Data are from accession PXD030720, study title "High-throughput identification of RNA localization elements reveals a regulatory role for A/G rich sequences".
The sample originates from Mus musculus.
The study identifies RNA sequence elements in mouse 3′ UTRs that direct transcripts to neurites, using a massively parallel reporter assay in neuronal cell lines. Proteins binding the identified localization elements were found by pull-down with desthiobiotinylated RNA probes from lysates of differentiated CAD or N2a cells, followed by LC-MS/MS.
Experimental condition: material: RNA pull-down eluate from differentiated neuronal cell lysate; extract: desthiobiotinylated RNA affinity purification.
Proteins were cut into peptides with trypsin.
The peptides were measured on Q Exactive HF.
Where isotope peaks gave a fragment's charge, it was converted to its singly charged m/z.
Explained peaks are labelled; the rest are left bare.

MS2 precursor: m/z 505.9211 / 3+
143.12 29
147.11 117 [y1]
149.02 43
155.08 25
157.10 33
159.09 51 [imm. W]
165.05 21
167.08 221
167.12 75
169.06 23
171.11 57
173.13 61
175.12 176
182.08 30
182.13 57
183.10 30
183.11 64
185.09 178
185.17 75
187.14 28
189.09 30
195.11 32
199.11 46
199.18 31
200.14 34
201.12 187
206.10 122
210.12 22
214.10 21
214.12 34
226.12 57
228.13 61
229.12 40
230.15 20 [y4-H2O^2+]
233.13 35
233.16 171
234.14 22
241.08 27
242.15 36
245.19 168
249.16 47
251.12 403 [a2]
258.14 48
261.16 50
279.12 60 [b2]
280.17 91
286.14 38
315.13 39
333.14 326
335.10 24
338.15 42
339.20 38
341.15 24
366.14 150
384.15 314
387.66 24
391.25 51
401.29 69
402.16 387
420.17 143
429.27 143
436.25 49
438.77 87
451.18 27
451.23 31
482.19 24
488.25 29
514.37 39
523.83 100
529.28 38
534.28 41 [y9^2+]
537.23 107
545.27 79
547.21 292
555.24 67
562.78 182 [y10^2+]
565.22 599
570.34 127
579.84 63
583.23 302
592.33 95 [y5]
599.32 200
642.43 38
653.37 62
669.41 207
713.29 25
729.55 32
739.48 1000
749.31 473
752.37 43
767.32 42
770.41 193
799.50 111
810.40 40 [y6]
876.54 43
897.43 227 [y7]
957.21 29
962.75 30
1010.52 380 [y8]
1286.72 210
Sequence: MFIGGLSW[Dioxidation]DTTKK
Confidence in the match: possible, 40%
Observed mass: 1514.741 Da